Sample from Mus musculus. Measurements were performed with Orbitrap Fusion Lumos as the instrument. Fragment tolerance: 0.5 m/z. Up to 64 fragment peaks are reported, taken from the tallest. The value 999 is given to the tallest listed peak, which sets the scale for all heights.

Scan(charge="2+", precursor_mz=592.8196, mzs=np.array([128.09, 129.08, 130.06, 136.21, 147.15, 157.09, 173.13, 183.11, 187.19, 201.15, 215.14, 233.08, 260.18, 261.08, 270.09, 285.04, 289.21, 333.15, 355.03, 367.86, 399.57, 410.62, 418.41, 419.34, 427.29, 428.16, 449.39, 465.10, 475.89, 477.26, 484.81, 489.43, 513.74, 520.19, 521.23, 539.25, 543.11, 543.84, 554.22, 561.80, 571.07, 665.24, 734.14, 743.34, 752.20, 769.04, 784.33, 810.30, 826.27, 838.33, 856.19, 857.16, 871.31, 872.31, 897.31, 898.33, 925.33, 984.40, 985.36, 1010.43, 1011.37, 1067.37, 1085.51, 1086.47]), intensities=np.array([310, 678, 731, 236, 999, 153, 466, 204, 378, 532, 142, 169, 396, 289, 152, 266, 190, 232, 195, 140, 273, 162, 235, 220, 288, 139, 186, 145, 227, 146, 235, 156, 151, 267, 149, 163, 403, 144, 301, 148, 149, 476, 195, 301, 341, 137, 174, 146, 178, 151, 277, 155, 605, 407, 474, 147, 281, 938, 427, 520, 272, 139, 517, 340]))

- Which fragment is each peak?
  147.15: y(1)
427.29: y(3)
897.31: y(7)
449.39: y(7)(2+)
1010.43: y(8)
925.33: b(8)
129.08: y(1)-H2O
157.09: b(2)-H2O
270.09: b(3)-H2O
260.18: y(2) or a(3)
543.84: parent-H3PO4(2+)
898.33: y(7) iso1
1011.37: y(8) iso1

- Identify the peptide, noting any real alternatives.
  SSLKKVDS[Phospho]LK (0.95)

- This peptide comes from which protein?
  Caveolae-associated protein 2 (Cavin2, Q63918), residues 234 to 243.